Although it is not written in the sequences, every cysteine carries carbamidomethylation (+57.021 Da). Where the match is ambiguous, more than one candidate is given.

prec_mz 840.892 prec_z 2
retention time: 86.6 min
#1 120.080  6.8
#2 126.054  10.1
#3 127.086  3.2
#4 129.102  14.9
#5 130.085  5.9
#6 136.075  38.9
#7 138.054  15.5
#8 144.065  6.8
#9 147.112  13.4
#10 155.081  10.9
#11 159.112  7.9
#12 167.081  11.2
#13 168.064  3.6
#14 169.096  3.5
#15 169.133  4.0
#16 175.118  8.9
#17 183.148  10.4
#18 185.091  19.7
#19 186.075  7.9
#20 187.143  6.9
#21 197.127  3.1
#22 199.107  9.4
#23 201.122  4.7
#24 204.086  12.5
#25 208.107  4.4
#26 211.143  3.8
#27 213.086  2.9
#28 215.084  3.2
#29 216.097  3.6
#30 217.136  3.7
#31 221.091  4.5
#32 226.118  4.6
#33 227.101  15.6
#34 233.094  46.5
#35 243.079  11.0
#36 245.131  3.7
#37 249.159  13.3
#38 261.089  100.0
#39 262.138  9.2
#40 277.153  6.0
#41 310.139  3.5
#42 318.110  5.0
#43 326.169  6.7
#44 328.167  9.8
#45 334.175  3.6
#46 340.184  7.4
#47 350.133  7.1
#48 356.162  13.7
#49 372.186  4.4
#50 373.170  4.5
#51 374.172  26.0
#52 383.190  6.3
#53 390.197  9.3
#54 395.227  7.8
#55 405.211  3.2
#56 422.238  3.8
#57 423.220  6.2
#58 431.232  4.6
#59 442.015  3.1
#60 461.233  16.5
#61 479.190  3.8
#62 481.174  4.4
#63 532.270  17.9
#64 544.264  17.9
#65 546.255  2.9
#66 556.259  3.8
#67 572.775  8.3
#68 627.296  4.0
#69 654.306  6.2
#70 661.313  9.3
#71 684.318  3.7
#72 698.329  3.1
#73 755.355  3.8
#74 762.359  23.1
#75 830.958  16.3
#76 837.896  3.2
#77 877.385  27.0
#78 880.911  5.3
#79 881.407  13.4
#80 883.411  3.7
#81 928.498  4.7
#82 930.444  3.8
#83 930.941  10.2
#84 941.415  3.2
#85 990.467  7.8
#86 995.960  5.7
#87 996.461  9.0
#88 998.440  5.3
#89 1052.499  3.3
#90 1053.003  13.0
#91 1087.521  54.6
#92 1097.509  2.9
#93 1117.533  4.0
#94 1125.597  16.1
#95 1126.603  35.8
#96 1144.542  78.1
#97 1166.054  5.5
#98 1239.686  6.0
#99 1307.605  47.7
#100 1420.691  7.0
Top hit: EMIYGPLDTEAAQDK
Estimated confidence: high, 99%
Modified residues: none; Cleavages seen: 13 of 14; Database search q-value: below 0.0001; Taxon: Sparus aurata
Peak labels:
mz,ion
127.086,internal-GP-28
129.102,y1-18
130.085,y1-17
136.075,imm Y
147.112,y1
155.081,internal-GP
183.148,internal-PL-28
211.143,internal-PL
217.136,internal-MI-28
221.091,internal-YG
233.094,a2
243.079,b2-18
245.131,internal-MI
249.159,internal-IY-28
261.089,b2
262.138,y2
277.153,internal-IY
326.169,internal-PLD
334.175,internal-IYG
356.162,b3-18
372.186,y3-18
373.170,y3-17
374.172,b3
383.190,internal-GPLD
390.197,y3
461.233,y4
532.270,y5
544.264,y10(2+)
556.259,internal-PLDTE
572.775,y11(2+)
627.296,internal-PLDTEA
654.306,y12(2+)
661.313,y6
762.359,y7
877.385,y8
990.467,y9
1087.521,y10
1144.542,y11
1307.605,y12
1420.691,y13

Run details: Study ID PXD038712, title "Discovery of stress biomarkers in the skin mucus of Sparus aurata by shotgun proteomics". Origin (species): Sparus aurata. Gilthead seabream were exposed to mild and more intense levels of different stressors (overcrowding, repeated net-handling, hypoxia) in triplicate tanks, with four fish per tank sampled. Skin mucus proteomes were profiled by shotgun proteomics to find minimally invasive stress biomarkers and stress-related pathway changes. Experimental condition: material: skin mucus; treatment: hypoxia. Digest: trypsin. Acquisition instrument: Q Exactive.